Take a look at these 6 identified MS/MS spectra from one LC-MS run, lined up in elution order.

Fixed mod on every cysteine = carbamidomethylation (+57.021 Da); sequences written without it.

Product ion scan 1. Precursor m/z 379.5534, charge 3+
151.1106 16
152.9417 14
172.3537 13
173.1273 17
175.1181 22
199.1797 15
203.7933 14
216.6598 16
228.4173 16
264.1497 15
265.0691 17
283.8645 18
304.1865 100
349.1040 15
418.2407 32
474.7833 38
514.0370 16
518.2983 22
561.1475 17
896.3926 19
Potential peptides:
#1 TSLLDYIRR, high
Neutral mass: 1135.638 Da
Explained peaks: 175.1181 is y1, 304.1865 is y4^2+, 418.2407 is y6^2+, 474.7833 is y7^2+, 518.2983 is y8^2+

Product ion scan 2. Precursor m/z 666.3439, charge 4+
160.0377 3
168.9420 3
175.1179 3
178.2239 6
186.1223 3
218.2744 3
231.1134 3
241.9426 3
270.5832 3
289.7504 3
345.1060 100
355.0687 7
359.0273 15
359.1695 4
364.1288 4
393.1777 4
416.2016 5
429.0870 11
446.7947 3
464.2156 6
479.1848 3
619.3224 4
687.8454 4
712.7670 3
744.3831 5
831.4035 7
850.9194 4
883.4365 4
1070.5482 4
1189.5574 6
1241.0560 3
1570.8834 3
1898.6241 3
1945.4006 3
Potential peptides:
#1 IKGLELGADDYLGKPFNPDELMAR, high
Neutral mass: 2661.346 Da
Explained peaks: 175.1179 is y1, 619.3224 is y5, 831.4035 is y7, 416.2016 is y7^2+, 1189.5574 is y10, 687.8454 is y12^2+, 744.3831 is y13^2+, 883.4365 is y15^2+, 359.1695 is y6-17^2+, 464.2156 is y8-18^2+

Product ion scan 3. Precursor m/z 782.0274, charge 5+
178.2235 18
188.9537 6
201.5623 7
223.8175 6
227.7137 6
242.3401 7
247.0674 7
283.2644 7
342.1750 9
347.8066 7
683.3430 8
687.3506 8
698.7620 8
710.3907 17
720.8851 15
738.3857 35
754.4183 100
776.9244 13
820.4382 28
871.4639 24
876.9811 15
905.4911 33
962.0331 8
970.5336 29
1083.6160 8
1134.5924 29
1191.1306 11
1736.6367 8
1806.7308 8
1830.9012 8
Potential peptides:
#1 KAMLQDIAVLTGGQVISEEIGLSLETATLEHLGNAKR, high
Neutral mass: 3905.101 Da
Explained peaks: 776.9244 is y14^2+, 820.4382 is y15^2+, 876.9811 is y16^2+, 905.4911 is y17^2+, 962.0331 is y18^2+, 1134.5924 is y21^2+, 1191.1306 is y22^2+, 687.3506 is b6, 871.4639 is b8, 970.5336 is b9, 1083.6160 is b10, 754.4183 is b15-18^2+, 342.1750 is int(GGQV)

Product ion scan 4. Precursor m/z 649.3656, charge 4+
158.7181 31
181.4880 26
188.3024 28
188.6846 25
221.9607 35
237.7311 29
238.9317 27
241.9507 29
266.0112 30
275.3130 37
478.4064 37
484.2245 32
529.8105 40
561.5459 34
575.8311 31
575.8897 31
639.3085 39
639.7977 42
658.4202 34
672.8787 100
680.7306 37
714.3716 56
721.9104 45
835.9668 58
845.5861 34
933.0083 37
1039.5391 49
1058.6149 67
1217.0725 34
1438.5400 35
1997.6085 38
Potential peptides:
#1 SKGNVLDPLDIVDGITLDALLEKR, high
Neutral mass: 2593.433 Da
Explained peaks: 658.4202 is y5, 1058.6149 is y9, 529.8105 is y9^2+, 721.9104 is y13^2+, 835.9668 is y15^2+, 714.3716 is b7, 1039.5391 is b10

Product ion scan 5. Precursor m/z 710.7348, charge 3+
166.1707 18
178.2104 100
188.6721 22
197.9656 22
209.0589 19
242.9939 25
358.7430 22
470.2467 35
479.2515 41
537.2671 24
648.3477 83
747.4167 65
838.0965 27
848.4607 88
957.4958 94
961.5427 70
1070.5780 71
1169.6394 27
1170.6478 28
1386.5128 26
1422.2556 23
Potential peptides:
#1 LREGITATDLVLTVTQMLR, high
Neutral mass: 2129.183 Da
Explained peaks: 648.3477 is y5, 747.4167 is y6, 848.4607 is y7, 961.5427 is y8, 957.4958 is b9, 479.2515 is b9^2+, 1070.5780 is b10, 1169.6394 is b11, 470.2467 is b9-18^2+, 1170.6478 is b11 isotope

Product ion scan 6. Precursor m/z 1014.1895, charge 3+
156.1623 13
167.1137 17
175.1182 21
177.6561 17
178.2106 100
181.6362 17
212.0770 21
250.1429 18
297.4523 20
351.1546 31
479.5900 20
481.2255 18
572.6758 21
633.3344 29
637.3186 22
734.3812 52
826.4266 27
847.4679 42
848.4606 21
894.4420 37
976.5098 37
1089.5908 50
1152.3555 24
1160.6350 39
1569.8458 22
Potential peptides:
#1 LGVNVDDLLVSQPDTGEQALEITDMLVR, high
Neutral mass: 3039.547 Da
Explained peaks: 175.1182 is y1, 633.3344 is y5, 734.3812 is y6, 847.4679 is y7, 976.5098 is y8, 1089.5908 is y9, 1160.6350 is y10, 894.4420 is y16^2+, 826.4266 is b8

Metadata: The peptides result from digestion with trypsin. Instrument: Orbitrap Fusion Lumos, HCD.